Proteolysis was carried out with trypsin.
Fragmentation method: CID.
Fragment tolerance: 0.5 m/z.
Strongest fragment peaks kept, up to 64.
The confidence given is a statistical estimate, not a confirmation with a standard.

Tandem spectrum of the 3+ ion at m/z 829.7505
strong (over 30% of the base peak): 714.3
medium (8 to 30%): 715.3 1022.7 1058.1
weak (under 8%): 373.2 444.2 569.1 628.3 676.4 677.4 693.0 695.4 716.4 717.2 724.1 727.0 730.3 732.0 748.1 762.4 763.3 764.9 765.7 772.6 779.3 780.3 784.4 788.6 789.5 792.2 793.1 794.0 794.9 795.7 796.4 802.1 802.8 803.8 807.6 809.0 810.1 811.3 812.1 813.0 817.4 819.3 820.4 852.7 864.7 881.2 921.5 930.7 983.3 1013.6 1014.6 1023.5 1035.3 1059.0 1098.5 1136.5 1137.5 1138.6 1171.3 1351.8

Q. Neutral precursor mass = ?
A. 2486.230 Da, calculated as (m/z − 1.00728) × 3.

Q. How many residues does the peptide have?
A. It contains 23 residues.

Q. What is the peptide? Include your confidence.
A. MYQRPDMITPGVDAQGVAIAPEK (very high, 98%)

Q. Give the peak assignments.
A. y4 444.2 | y15²⁺ 727.0 | b9 1136.5 | b12²⁺ 695.4 | b17²⁺ 930.7 | b19²⁺ 1022.7 | b20²⁺ 1058.1 | b17-H2O²⁺ 921.5 | b9+i 1137.5

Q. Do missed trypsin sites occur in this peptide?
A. Zero.

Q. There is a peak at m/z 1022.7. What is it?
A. Peak m/z 1022.7 -> b19²⁺: the first 19 residues (MYQRPDMITPGVDAQGVAI), charge 2+.

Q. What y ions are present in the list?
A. y4 and y15.

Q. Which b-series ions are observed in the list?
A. b9, b12, b17, b19 and b20.